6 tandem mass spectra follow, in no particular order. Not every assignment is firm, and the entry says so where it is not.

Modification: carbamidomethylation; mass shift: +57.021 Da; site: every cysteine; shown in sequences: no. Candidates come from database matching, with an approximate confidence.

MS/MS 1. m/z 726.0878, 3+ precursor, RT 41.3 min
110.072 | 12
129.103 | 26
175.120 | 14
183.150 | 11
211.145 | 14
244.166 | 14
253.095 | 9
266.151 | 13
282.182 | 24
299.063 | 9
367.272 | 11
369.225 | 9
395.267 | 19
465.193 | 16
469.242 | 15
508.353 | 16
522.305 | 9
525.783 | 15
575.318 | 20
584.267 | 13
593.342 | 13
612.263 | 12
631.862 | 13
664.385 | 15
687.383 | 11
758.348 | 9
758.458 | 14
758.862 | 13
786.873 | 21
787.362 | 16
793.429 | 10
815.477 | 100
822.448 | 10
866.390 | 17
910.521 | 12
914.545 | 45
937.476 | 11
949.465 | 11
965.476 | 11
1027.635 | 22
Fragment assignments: 244.17 y(2), 758.46 y(7), 815.48 y(8), 914.55 y(9), 1027.64 y(10), 822.45 b(7), 937.48 b(8), 469.24 b(8)++, 525.78 b(9)++, 575.32 b(10)++, 631.86 b(11)++, 129.10 y(1)-H2O, 183.15 int(IP-CO), 211.15 int(IP), 253.10 int(HD), 110.07 Imm-H
Likeliest peptide: LDKSQIHDIVLVGGSTRIPK (0.90)
PTMs: none; Theoretical neutral mass: 2175.2376 Da; Intensity explained: 52%; Bonds covered: 8 of 19

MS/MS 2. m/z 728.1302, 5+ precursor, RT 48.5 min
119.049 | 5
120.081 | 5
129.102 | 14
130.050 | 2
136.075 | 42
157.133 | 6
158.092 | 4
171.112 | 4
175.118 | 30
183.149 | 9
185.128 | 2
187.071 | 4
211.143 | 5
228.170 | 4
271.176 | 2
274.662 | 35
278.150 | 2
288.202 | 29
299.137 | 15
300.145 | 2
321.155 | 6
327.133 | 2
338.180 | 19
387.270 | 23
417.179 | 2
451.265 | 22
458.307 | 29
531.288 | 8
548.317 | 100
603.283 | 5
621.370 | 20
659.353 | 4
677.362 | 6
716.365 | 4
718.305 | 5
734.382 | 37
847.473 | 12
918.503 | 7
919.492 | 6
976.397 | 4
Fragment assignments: 175.12 y(1), 338.18 y(2), 451.27 y(3), 548.32 y(4), 274.66 y(4)++, 677.36 y(5), 734.38 y(6), 847.47 y(7), 918.50 y(8), 716.37 b(11)++, 158.09 y(1)-NH3, 321.16 y(2)-NH3, 531.29 y(4)-NH3, 659.35 y(5)-H2O, 157.13 int(IA-CO), 171.11 int(LG), 183.15 int(PL-CO), 185.13 int(IA), 187.07 int(GE), 211.14 int(PL), 228.17 int(KV), 120.08 Imm-F, 136.08 Imm-Y
Likeliest peptide: FEYLSYCLKVKEM[+15.9949]DDEEYSCIALGEPLYR (0.90)
PTMs: oxidation on M13; Theoretical neutral mass: 3635.6510 Da; Intensity explained: 69%; Bonds covered: 9 of 28

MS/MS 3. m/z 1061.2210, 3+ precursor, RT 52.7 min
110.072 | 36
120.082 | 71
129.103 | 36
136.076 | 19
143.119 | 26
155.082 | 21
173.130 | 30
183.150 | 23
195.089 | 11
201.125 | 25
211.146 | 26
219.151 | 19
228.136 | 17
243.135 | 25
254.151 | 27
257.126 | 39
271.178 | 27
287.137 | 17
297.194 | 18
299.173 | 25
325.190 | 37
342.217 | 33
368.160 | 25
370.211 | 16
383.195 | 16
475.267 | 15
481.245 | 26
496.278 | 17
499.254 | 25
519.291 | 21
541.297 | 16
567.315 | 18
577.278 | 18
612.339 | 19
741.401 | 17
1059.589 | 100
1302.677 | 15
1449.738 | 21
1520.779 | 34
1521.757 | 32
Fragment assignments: 519.29 y(4), 1059.59 y(10), 1302.68 y(12), 1449.74 y(13), 1520.78 y(14), 257.13 b(4), 370.21 b(5), 499.25 b(6), 612.34 b(7), 481.25 b(6)-H2O, 741.40 b(8)-H2O, 342.22 a(5), 155.08 int(GP), 173.13 int(SL-CO), 195.09 int(GH), 201.13 int(SL), 228.14 int(GGI), 243.14 int(IE), 299.17 int(AGGI), 325.19 int(GIGP), 383.20 int(IGPD), 541.30 int(PGSSLV), 110.07 Imm-H, 120.08 Imm-F
Likeliest peptide: AAGGIELFVGGIGPDGHIAFNEPGSSLVSRTR (0.90)
PTMs: none; Theoretical neutral mass: 3180.6316 Da; Intensity explained: 66%; Bonds covered: 9 of 31

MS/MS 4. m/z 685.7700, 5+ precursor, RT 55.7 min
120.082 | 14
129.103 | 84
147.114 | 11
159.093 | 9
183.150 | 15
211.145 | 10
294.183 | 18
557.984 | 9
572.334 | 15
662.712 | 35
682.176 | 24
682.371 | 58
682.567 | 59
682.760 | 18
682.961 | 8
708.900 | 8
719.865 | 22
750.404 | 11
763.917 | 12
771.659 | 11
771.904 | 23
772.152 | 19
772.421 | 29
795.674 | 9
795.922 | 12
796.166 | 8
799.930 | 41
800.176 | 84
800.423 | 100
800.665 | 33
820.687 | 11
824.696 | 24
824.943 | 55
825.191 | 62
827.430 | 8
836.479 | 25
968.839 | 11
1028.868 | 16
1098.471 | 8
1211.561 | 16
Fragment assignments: 147.11 y(1), 294.18 y(2), 772.42 y(12)++, 836.48 y(13)++, 557.98 y(13)+++, 662.71 y(15)+++, 719.87 b(11)++, 129.10 y(1)-H2O, 763.92 y(12)-NH3++, 211.15 b(2)-NH3, 120.08 Imm-F, 159.09 Imm-W
Likeliest peptide: KVISYWRNEFDWKKQVEILNRYPHFK via the M+1 peak (0.25); else KVISYWRN[+0.9840]EFDWKKQVEILNRYPHFK (0.20); else KVISYWRNEFDWKKQVEILN[+0.9840]RYPHFK (0.10)

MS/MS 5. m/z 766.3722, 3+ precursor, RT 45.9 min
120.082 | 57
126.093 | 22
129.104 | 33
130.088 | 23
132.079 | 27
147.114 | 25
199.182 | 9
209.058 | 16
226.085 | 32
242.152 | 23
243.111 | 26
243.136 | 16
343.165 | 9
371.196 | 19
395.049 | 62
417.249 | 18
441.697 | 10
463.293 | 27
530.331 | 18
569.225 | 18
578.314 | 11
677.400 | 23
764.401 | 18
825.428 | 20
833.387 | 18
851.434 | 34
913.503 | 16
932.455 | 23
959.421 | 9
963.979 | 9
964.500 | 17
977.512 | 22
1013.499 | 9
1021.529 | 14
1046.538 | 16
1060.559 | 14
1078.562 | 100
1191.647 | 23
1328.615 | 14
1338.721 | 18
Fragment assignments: 147.11 y(1), 463.29 y(4), 578.31 y(5), 764.40 y(6), 851.43 y(7), 1021.53 y(9), 1078.56 y(10), 1191.65 y(11), 1338.72 y(12), 963.98 y(17)++, 243.11 b(2), 129.10 y(1)-H2O, 130.09 y(1)-NH3, 1060.56 y(10)-H2O, 226.09 b(2)-NH3, 343.17 int(DGK[+42.0106]), 120.08 Imm-F, 126.09 Imm-K(ac)-NH3
Likeliest peptide: NQQDDGK[+42.0106]MFIGGLSWDTSKK (0.75); else [+42.0106]-NQQDDGKMFIGGLSWDTSKK (0.20)
The fragments leave the site open.

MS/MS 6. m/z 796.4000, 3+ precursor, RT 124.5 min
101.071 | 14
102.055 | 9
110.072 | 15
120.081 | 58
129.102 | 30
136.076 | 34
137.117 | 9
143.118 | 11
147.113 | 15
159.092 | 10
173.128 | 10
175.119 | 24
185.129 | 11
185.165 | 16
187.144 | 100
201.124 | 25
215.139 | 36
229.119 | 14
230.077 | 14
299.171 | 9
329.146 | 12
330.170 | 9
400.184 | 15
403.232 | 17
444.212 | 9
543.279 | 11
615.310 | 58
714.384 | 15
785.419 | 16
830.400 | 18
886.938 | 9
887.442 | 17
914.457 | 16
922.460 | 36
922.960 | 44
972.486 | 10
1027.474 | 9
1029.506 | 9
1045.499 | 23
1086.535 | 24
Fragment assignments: 175.12 y(1), 403.23 y(3), 615.31 y(5), 714.38 y(6), 785.42 y(7), 914.46 y(8), 1045.50 y(9), 830.40 y(14)++, 886.94 y(15)++, 922.46 y(16)++, 1086.54 y(19)++, 215.14 b(2), 330.17 b(3), 444.21 b(4), 543.28 b(5), 1027.47 y(9)-H2O, 187.14 a(2), 185.13 int(AI), 201.12 int(LD-CO), 229.12 int(LD), 230.08 int(DN), 329.15 int(DNV), 400.18 int(DNVA), 102.06 Imm-E, 887.44 y(15)++ 13C, 922.96 y(16)++ 13C
Likeliest peptide: TLDNVAIVEEEKMEAVPDVER via the M+1 peak (0.90)
PTMs: none; Theoretical neutral mass: 2385.1734 Da; Intensity explained: 70%; Bonds covered: 13 of 20

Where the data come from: The sample was sourced from Homo sapiens. The enzyme used for digestion was trypsin. Method used for fragmentation: HCD.